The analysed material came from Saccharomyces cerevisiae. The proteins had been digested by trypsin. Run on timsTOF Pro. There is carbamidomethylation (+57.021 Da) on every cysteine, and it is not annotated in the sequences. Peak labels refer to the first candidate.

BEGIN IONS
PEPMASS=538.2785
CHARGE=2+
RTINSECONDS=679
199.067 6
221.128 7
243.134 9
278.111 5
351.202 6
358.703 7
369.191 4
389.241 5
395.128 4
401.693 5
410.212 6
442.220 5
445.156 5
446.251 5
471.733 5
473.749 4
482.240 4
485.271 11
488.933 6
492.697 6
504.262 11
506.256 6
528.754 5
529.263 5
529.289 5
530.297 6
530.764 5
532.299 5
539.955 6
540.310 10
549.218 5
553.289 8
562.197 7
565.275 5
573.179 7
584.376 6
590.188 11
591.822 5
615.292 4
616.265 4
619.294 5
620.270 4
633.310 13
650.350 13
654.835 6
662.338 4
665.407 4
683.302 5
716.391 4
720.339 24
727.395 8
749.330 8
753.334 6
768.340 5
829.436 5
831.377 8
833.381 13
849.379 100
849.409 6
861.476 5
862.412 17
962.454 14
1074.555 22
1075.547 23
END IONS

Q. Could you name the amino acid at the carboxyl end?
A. Lysine, i.e. K.

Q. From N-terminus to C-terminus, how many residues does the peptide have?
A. Residues: 9.

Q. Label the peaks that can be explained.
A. 389.24 -> y3 +ELK; 504.26 -> y4 +D; 633.31 -> y5 +E; 720.34 -> y6 +S; 849.38 -> y7 +E; 962.45 -> y8 +I; 615.29 -> y5-H2O; 831.38 -> y7-H2O; 1075.55 -> precursor

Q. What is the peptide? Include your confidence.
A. LIESEDELK (99%)